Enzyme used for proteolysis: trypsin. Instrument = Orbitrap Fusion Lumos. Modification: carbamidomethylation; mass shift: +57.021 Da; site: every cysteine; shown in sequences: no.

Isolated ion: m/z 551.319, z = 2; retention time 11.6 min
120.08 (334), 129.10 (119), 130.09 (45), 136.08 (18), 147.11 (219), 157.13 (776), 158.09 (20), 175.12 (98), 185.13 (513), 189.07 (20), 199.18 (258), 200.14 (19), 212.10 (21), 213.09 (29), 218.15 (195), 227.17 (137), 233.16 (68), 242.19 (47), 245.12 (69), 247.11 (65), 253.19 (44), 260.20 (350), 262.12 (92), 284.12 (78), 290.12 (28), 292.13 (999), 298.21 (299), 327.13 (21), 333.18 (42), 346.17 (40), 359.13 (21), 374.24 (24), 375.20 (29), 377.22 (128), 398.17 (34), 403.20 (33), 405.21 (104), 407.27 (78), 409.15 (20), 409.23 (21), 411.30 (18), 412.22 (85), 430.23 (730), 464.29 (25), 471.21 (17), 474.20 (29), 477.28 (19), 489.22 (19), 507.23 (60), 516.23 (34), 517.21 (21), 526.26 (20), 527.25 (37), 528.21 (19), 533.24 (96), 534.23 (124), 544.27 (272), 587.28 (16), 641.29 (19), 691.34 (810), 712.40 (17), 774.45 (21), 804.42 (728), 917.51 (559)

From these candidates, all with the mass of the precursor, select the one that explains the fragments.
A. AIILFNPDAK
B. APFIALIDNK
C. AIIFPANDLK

Result: A, AIILFNPDAK.

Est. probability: 0.99
Interpreted peaks:
147.11: y1
218.15: y2
333.18: y3
430.23: y4
544.27: y5
691.34: y6
346.17: y6++
804.42: y7
917.51: y8
185.13: b2
298.21: b3
411.30: b4
129.10: y1-H2O
130.09: y1-NH3
200.14: y2-H2O
412.22: y4-H2O
526.26: y5-H2O
527.25: y5-NH3
157.13: a2
199.18: int. II-CO
212.10: int. NP
213.09: int. PD
227.17: int. II
262.12: int. FN
284.12: int. PDA
327.13: int. NPD
374.24: int. ILF
375.20: int. LFN
398.17: int. NPDA
474.20: int. FNPD
120.08: immonium F